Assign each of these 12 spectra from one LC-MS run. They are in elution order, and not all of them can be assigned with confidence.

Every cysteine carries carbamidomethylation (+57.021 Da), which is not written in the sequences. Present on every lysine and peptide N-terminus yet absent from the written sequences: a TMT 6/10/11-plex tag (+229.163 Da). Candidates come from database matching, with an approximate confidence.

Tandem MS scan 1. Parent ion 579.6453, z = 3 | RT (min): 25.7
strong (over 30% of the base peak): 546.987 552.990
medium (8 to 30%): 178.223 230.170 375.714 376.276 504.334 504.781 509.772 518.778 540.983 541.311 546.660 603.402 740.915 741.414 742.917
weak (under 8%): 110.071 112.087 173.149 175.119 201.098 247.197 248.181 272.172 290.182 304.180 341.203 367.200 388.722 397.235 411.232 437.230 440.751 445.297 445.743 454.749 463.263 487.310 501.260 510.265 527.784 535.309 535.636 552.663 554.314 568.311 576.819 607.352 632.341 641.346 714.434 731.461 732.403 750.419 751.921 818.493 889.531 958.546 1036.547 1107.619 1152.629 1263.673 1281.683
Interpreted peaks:
- 376.276: y1+
- 504.334: y2+
- 603.402: y3+
- 731.461: y4+
- 818.493: y5+
- 889.531: y6+
- 341.203: b4++
- 714.434: y4-NH3+
- 958.546: y7-H3PO4+
- 1152.629: y9-H3PO4+
- 576.819: y9-H3PO4++
- 607.352: b3-NH3+
- 304.180: b3-NH3++
- 750.419: b5-H3PO4+
- 375.714: b5-H3PO4++
- 411.232: b6-H3PO4++
- 454.749: b7-H3PO4++
- 1036.547: b8-H3PO4+
- 518.778: b8-H3PO4++
- 568.311: b9-H3PO4++
- 1263.673: b10-H3PO4+
- 632.341: b10-H3PO4++
- 546.987: p-H3PO4+++
- 110.071: H immonium
- 112.087: R-NH3 immonium
- 230.170: intact tag
Candidate peptides:
1. TRHGS(ph)ASQVQK (99%)
Error: +0.3 ppm | Matched intensity: 52% | Bond coverage: 7 of 10 | Precursor neutral mass: 1735.914 Da | Residues whose order the peaks leave open: T1-G4

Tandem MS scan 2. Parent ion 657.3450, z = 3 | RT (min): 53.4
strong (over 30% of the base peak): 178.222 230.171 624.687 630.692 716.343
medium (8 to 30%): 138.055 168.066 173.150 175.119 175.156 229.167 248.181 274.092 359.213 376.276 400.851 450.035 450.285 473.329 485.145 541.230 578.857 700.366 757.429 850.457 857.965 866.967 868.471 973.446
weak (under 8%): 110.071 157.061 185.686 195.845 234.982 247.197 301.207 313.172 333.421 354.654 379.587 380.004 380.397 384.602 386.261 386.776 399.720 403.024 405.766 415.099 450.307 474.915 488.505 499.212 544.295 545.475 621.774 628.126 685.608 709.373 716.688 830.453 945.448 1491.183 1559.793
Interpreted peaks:
- 376.276: y1+
- 473.329: y2+
- 359.213: b1+
- 544.295: b3+
- 716.343: b5+
- 973.446: b8+
- 450.307: y4-H3PO4++
- 578.857: y7-H3PO4++
- 757.429: y11-H3PO4++
- 700.366: b10-H3PO4++
- 945.448: a8+
- 624.687: p-H3PO4+++
- 230.171: intact tag
Candidate peptides:
1. EANGDAGEKS(ph)PK (99%)
Error: +0.3 ppm | Matched intensity: 37% | Bond coverage: 6 of 11 | Precursor neutral mass: 1969.013 Da | Residues whose order the peaks leave open: A2-N3, G4-D5, A6-E8, K9-S10

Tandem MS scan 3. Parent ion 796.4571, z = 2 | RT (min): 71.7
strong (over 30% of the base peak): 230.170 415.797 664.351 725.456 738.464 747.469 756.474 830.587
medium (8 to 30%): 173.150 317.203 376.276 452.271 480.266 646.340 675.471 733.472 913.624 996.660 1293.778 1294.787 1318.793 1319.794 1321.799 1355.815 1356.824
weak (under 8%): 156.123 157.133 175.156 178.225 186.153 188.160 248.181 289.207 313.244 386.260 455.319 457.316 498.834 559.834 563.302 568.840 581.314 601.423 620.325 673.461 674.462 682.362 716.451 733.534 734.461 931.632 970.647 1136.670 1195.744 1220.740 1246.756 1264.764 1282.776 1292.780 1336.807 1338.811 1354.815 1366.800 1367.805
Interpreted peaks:
- 376.276: y1+
- 733.534: y2+
- 830.587: y3+
- 317.203: b1+
- 480.266: b2+
- 581.314: b3+
- 913.624: y4-H3PO4+
- 457.316: y4-H3PO4++
- 563.302: b3-H2O+
- 664.351: b4-H3PO4+
- 559.834: b6-H3PO4++
- 289.207: a1+
- 452.271: a2+
- 747.469: p-H3PO4++
- 230.170: intact tag
Candidate peptides:
1. SYTT(ph)PKK (99%)
Error: +0.3 ppm | Matched intensity: 39% | Bond coverage: 6 of 6 | Precursor neutral mass: 1590.900 Da | Residues whose order the peaks leave open: none

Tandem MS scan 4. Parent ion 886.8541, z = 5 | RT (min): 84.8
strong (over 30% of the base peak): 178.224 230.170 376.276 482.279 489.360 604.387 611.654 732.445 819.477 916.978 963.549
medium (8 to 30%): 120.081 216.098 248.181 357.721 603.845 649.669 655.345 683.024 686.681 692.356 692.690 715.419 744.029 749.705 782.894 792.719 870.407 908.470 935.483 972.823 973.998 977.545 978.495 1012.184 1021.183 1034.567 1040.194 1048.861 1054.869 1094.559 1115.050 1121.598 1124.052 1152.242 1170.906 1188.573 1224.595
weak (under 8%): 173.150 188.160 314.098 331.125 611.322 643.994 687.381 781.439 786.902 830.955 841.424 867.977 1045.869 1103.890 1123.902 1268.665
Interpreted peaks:
- 376.276: y1+
- 489.360: y2+
- 604.387: y3+
- 732.445: y4+
- 819.477: y5+
- 977.545: y7+
- 1034.567: y8+
- 1121.598: y9+
- 1268.665: y10+
- 963.549: b5+
- 482.279: b5++
- 603.845: b7++
- 830.955: b12++
- 916.978: b14++
- 611.654: b14+++
- 973.998: b15++
- 649.669: b15+++
- 692.356: b16+++
- 1124.052: b18++
- 749.705: b18+++
- 1188.573: b19++
- 792.719: b19+++
- 935.483: b21+++
- 978.495: b22+++
- 1021.183: b23+++
- 1054.869: b24+++
- 1103.890: b25+++
- 1170.906: b28+++
- 715.419: y4-NH3+
- 357.721: y4-H2O++
- 687.381: b9-NH3++
- 908.470: b14-NH3++
- 1115.050: b18-H2O++
- 216.098: internal SQ
- 331.125: internal SQD
- 120.081: F immonium
- 230.170: intact tag
- 692.690: b16+++ isotope
Candidate peptides:
1. SSSKDSRPSQAAGDNQGDEAKEQTFSGGTSQDIK (99%)
Error: -1.4 ppm | Matched intensity: 78% | Bond coverage: 21 of 33 | Precursor neutral mass: 4429.234 Da | Residues whose order the peaks leave open: S1-D5, S6-R7, P8-A12, G13-D14, G17-D18, A20-K21

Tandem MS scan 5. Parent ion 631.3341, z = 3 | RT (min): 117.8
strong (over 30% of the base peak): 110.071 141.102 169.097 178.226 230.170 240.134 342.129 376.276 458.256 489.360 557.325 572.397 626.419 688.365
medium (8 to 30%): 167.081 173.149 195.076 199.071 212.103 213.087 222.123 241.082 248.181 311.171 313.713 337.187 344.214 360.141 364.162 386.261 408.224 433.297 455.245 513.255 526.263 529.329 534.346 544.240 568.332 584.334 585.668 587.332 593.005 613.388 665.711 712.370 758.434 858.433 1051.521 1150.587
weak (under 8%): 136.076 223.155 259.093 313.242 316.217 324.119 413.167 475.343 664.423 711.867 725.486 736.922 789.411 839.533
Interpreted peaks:
- 376.276: y1+
- 489.360: y2+
- 626.419: y3+
- 313.713: y3++
- 725.486: y4+
- 839.533: y5+
- 344.214: b1+
- 458.256: b2+
- 557.325: b3+
- 688.365: b4+
- 789.411: b5+
- 858.433: b6-H3PO4+
- 316.217: a1+
- 529.329: a3+
- 311.171: internal PNV
- 110.071: H immonium
- 230.170: intact tag
Candidate peptides:
1. NNVMTS(ph)PNVHLK (98%)
Error: +0.6 ppm | Matched intensity: 47% | Bond coverage: 10 of 11 | Precursor neutral mass: 1890.980 Da | Residues whose order the peaks leave open: S6-P7

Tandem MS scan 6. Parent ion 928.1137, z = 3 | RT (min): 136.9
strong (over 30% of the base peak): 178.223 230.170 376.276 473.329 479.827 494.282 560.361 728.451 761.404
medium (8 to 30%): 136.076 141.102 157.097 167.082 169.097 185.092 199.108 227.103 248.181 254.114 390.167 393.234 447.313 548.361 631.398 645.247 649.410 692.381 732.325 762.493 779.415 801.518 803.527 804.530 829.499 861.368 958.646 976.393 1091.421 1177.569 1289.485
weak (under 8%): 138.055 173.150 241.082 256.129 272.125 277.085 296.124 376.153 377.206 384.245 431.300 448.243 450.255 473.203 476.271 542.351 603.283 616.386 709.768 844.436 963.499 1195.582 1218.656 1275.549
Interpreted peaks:
- 376.276: y1+
- 473.329: y2+
- 560.361: y3+
- 631.398: y4+
- 728.451: y5+
- 829.499: y6+
- 1218.656: y9+
- 393.234: b1+
- 494.282: b2+
- 692.381: b4+
- 779.415: b5+
- 963.499: b7+
- 542.351: y3-H2O+
- 476.271: b2-H2O+
- 761.404: b5-H2O+
- 1195.582: b9-H3PO4+
- 1275.549: b9-H2O+
- 141.102: internal PA-CO
- 157.097: internal SP-CO
- 167.082: internal SP-H2O
- 169.097: internal PA
- 185.092: internal SP
- 199.108: internal TP
- 227.103: internal PE
- 254.114: internal SPS-H2O
- 256.129: internal PAS
- 272.125: internal SPS
- 390.167: internal PEY
- 136.076: Y immonium
- 230.170: intact tag
Candidate peptides:
1. YTPTSPSYS(ph)PSSPEYTPASPK (60%)
2. YTPTSPSYSPSS(ph)PEYTPASPK (20%)
3. YTPTSPSY(ph)SPSSPEYTPASPK (5%)
4. YTPTSPS(ph)YSPSSPEYTPASPK (5%)
Precursor neutral mass: 2781.319 Da

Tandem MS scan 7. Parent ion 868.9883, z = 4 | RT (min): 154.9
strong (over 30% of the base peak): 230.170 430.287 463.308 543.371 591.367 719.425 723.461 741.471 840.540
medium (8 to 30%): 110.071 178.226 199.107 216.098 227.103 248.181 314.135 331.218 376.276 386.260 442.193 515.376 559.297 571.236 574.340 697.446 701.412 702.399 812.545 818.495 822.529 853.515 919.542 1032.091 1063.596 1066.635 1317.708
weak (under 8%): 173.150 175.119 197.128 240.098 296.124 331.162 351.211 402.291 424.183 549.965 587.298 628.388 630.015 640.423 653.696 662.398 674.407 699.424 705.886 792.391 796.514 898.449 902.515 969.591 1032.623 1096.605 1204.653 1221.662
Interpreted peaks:
- 376.276: y1+
- 463.308: y2+
- 591.367: y3+
- 719.425: y4+
- 818.495: y5+
- 919.542: y6+
- 1032.623: y7+
- 853.515: y11++
- 1032.091: y14++
- 1096.605: y15++
- 331.218: b1+
- 430.287: b2+
- 543.371: b3+
- 640.423: b4+
- 741.471: b5+
- 840.540: b6+
- 1066.635: b8+
- 574.340: y3-NH3+
- 701.412: y4-H2O+
- 702.399: y4-NH3+
- 351.211: y4-H2O++
- 902.515: y6-NH3+
- 723.461: b5-H2O+
- 822.529: b6-H2O+
- 402.291: a2+
- 515.376: a3+
- 812.545: a6+
- 197.128: internal VP
- 199.107: internal PT
- 216.098: internal SQ
- 227.103: internal PE
- 296.124: internal PES-H2O
- 314.135: internal PES
- 442.193: internal PESQ
- 571.236: internal PESQE
- 674.407: internal KTSQ
- 230.170: intact tag
Candidate peptides:
1. TVLPTVPESQEEEVKTSQLTVQQSK (99%)
Error: -1.1 ppm | Matched intensity: 80% | Bond coverage: 17 of 24 | Precursor neutral mass: 3471.924 Da | Residues whose order the peaks leave open: P7-E8, S9-Q10, E12-V14, K15-Q18

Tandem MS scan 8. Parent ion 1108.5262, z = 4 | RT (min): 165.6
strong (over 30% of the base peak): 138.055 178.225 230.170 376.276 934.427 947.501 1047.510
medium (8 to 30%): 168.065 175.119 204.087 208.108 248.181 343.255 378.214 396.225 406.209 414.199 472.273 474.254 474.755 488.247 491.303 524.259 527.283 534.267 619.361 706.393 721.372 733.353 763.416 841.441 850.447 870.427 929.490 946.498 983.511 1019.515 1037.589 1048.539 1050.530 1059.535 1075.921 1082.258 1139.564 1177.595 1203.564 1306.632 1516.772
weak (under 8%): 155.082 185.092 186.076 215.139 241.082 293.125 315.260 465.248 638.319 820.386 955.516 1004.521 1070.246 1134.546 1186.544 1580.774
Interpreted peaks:
- 376.276: y1+
- 491.303: y2+
- 619.361: y3+
- 706.393: y4+
- 763.416: y5+
- 850.447: y6+
- 947.501: y7+
- 474.254: y7++
- 1048.539: y8+
- 1177.595: y9+
- 1306.632: y10+
- 472.273: b2+
- 733.353: b5+
- 820.386: b6+
- 934.427: b7+
- 1047.510: b8+
- 1134.546: b9+
- 929.490: y7-H2O+
- 465.248: y7-H2O++
- 870.427: b7-CH4SO+
- 983.511: b8-CH4SO+
- 1203.564: b10-H3PO4+
- 1019.515: a8+
- 155.082: internal PG
- 185.092: internal PS
- 215.139: internal TL
- 396.225: internal PGLQ
- 414.199: internal QPST
- 527.283: internal PSTQL
- 230.170: intact tag
Candidate peptides:
1. NQM(ox)GGSNISS(ph)PGLQPSTQLSNLGSTETLEETPSGSQDK (65%)
2. NQM(ox)GGSNISSPGLQPS(ph)TQLSNLGSTETLEETPSGSQDK (5%)
3. NQM(ox)GGSNISSPGLQPSTQLS(ph)NLGSTETLEETPSGSQDK (5%)
Precursor neutral mass: 4430.076 Da

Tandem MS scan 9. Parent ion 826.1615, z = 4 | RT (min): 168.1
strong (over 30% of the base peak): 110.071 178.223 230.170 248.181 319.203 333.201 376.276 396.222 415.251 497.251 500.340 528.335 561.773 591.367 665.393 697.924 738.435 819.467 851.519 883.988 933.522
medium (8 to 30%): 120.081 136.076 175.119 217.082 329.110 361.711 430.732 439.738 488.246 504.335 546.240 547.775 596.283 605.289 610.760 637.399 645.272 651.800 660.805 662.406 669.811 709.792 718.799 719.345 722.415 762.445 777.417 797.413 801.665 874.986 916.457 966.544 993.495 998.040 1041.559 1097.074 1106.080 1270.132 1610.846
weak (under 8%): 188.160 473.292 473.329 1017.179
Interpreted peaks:
- 376.276: y1+
- 504.335: y2+
- 591.367: y3+
- 738.435: y4+
- 851.519: y5+
- 966.544: y6+
- 662.406: y7++
- 697.924: y8++
- 762.445: y9++
- 819.467: y10++
- 883.988: y11++
- 933.522: y12++
- 998.040: y13++
- 1041.559: y14++
- 1106.080: y15++
- 415.251: b2+
- 528.335: b3+
- 665.393: b4+
- 333.201: b4++
- 722.415: b5+
- 361.711: b5++
- 546.240: b8++
- 610.760: b9++
- 718.799: b11++
- 874.986: y11-H2O++
- 1097.074: y15-H2O++
- 1270.132: y19-H3PO4++
- 396.222: b6-H3PO4++
- 439.738: b7-H3PO4++
- 993.495: b8-H3PO4+
- 497.251: b8-H3PO4++
- 561.773: b9-H3PO4++
- 605.289: b10-H3PO4++
- 645.272: b10-H2O++
- 669.811: b11-H3PO4++
- 709.792: b11-H2O++
- 719.345: b12-H3PO4++
- 500.340: a3+
- 637.399: a4+
- 801.665: p-H3PO4++++
- 217.082: internal ES
- 473.292: internal KD
- 110.071: H immonium
- 120.081: F immonium
- 230.170: intact tag
Candidate peptides:
1. GQLHGS(ph)SDESEVENEAKDIFSQK (90%)
2. GQLHGSS(ph)DESEVENEAKDIFSQK (5%)
Error: +1.5 ppm | Matched intensity: 78% | Bond coverage: 19 of 22 | Precursor neutral mass: 3300.617 Da | Residues whose order the peaks leave open: G1-Q2, S6-D8

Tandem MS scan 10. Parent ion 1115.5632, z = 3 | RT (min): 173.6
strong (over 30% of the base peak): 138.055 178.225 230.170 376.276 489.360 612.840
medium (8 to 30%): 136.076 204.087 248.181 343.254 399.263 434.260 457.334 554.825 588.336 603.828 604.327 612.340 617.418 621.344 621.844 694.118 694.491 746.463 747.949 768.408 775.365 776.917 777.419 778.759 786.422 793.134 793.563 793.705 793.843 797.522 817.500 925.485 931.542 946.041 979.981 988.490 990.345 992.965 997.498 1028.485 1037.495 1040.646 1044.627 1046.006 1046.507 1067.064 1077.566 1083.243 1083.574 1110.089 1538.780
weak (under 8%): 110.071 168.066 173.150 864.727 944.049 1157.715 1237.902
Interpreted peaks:
- 376.276: y1+
- 489.360: y2+
- 617.418: y3+
- 746.463: y4+
- 817.500: y5+
- 931.542: y6+
- 1044.627: y7+
- 1157.715: y8+
- 343.254: b1+
- 1077.566: b7+
- 554.825: b8-H3PO4++
- 612.340: b9-H3PO4++
- 776.917: b12-H3PO4++
- 136.076: Y immonium
- 230.170: intact tag
- 612.840: b9-H3PO4++ isotope
- 777.419: b12-H3PO4++ isotope
Candidate peptides:
1. LRPSRS(ph)AEDLTDGSYDDILNAEQLK (50%)
2. LRPS(ph)RSAEDLTDGSYDDILNAEQLK (35%)
3. LRPSRSAEDLT(ph)DGSYDDILNAEQLK (10%)
Precursor neutral mass: 3343.668 Da

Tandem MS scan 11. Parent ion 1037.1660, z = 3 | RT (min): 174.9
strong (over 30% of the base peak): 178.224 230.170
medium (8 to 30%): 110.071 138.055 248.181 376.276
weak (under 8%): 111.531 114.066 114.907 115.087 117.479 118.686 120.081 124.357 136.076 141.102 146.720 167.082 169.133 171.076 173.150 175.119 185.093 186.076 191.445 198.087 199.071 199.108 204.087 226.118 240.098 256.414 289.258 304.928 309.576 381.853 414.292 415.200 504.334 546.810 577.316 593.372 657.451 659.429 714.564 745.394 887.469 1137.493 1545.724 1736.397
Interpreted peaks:
- 376.276: y1+
- 657.451: y4+
- 414.292: b2+
- 745.394: b5+
- 887.469: b7+
- 230.170: intact tag
Candidate peptides:
1. LASEDAALVDDDEESDT(ph)PAQAPLAK (45%)
2. LASEDAALVDDDEES(ph)DTPAQAPLAK (15%)
Precursor neutral mass: 3108.476 Da

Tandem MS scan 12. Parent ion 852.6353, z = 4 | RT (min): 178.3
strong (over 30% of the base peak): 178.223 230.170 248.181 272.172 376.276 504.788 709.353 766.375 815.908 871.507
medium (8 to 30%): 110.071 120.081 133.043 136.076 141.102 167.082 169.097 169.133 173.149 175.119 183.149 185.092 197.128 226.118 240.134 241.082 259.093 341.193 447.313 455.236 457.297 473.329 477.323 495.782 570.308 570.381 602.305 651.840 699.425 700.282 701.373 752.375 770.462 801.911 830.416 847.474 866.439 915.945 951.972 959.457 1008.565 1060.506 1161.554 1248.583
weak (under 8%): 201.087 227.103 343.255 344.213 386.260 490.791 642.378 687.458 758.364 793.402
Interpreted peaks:
- 175.119: y1+
- 272.172: y2+
- 700.282: y5+
- 344.213: b1+
- 457.297: b2+
- 570.381: b3+
- 699.425: b4+
- 770.462: b5+
- 871.507: b6+
- 1008.565: b7+
- 504.788: b7++
- 570.308: b8++
- 651.840: b9++
- 709.353: b10++
- 766.375: b11++
- 815.908: b12++
- 915.945: b14++
- 341.193: y3-H3PO4+
- 455.236: y4-H3PO4+
- 602.305: y5-H3PO4+
- 701.373: y6-H3PO4+
- 830.416: y7-H3PO4+
- 959.457: y8-H3PO4+
- 1060.506: y9-H3PO4+
- 1161.554: y10-H3PO4+
- 1248.583: y11-H3PO4+
- 495.782: b7-H2O++
- 201.087: internal EA
- 241.082: internal EE-H2O
- 259.093: internal EE
- 110.071: H immonium
- 120.081: F immonium
- 133.043: C(cam) immonium
- 136.076: Y immonium
- 230.170: intact tag
Candidate peptides:
1. NIIEATHMYDNVAEACSTTEEVFNS(ph)PR (99%)
Error: +2.1 ppm | Matched intensity: 65% | Bond coverage: 16 of 26 | Precursor neutral mass: 3406.512 Da | Residues whose order the peaks leave open: A13-E14, A15-V22, F23-S25

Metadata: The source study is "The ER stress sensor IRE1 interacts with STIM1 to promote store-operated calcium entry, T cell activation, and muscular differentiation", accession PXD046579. The sample was sourced from Mus musculus. Experimental condition: strain: mouse embryonic fibroblasts; material: cells; medium: 25 mM glucose medium; extract: Fe-NTA phosphopeptide enrichment; mixed genotypes: IRE1 knockout and IRE1 knockout with IRE1-HA re-expression. Enzyme: trypsin. Run on Orbitrap Fusion Lumos, fragmented with HCD.